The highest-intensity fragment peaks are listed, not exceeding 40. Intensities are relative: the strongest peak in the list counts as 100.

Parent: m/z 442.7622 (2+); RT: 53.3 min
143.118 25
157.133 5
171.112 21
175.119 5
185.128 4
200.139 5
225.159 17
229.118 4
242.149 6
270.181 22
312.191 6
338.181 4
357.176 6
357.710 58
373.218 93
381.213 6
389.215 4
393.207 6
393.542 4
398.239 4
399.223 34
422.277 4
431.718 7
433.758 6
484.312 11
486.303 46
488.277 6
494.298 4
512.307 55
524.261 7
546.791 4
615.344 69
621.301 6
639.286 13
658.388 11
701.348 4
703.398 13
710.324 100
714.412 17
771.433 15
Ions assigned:
175.119,y1 +R
373.218,y3 +PT
486.303,y4 +I
615.344,y5 +E
714.412,y6 +V
357.710,y6 2+
771.433,y7 +G
171.112,b2 +LG
270.181,b3 +V
399.223,b4 +E
512.307,b5 +I
381.213,b4-H2O
494.298,b5-H2O
143.118,a2
484.312,a5
433.758,p-H2O 2+
229.118,int. VE
312.191,int. IPT
Shortlist:
#1 LGVEIPTR 0.99
Modified residues: none | Formula: C39H69N11O12 | Precursor error: -3.2 ppm | Matched intensity: 68% | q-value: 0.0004 | Measured neutral mass: 883.510 Da | Order not fixed by the main ion series: P6-T7

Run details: The enzyme used for digestion was trypsin. Fragment spectra were generated by CID and measured on LTQ Orbitrap Velos.